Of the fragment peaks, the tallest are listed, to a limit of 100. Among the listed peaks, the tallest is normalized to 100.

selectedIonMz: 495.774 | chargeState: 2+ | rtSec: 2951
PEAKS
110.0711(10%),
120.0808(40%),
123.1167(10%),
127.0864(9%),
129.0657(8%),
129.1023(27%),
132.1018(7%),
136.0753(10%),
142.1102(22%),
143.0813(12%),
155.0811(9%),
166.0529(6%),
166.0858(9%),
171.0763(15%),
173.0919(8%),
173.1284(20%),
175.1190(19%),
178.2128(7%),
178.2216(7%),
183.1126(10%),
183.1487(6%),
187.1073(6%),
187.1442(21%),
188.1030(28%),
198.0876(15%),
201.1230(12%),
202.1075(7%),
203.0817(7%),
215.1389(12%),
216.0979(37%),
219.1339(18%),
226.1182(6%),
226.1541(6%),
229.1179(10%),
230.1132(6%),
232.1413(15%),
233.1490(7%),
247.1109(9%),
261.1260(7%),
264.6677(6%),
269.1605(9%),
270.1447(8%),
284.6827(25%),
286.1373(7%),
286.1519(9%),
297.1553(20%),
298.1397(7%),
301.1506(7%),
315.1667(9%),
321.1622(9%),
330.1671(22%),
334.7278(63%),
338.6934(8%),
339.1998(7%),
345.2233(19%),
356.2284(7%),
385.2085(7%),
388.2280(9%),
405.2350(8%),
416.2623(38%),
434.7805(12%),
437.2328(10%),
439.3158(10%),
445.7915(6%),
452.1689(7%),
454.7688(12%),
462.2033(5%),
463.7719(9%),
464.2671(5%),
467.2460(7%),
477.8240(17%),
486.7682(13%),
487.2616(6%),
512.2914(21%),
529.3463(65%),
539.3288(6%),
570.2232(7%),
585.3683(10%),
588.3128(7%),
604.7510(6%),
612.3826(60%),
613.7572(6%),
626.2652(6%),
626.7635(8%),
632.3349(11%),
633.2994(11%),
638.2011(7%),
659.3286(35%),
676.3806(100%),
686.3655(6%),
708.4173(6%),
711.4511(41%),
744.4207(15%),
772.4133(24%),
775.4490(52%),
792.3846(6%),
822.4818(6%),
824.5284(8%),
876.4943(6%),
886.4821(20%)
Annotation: {"y1": 175.1190, "y2": 232.1413, "y3": 345.2233, "y4": 416.2623, "y5": 529.3463, "y6": 676.3806, "y6^2": 338.6934, "y7": 775.4490, "y7^2": 388.2280, "y8": 876.4943, "b2": 216.0979, "b3": 315.1667, "b4": 462.2033, "y6-CH4SO": 612.3826, "y7-CH4SO": 711.4511, "y7-CH4SO^2": 356.2284, "b2-H2O": 198.0876, "b3-H2O": 297.1553, "b3-NH3": 298.1397, "a2": 188.1030, "p-CH4SO^2": 463.7719, "p-H2O^2": 486.7682, "p-NH3^2": 487.2616}
Plausible peptides:
1. NTVM[Oxidation]LAIGR (high)
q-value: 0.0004
Protein match: Thioredoxin reductase 1, cytoplasmic (TXNRD1, Q16881)
Position in protein: 435-443
Neutral mass: 989.533 Da
Order taken from the database: none

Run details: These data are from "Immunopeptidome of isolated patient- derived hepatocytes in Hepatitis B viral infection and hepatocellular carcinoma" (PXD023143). Sample organism: Homo sapiens. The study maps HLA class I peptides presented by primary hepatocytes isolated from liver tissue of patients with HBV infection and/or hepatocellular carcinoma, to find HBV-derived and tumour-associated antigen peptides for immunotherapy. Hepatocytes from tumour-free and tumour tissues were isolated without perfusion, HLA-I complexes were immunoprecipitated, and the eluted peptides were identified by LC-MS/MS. Recorded for this sample: extract: HLA-I bound peptides (immunoprecipitation). Protease: none. The spectra come from Orbitrap Fusion Lumos, and fragmentation was by HCD.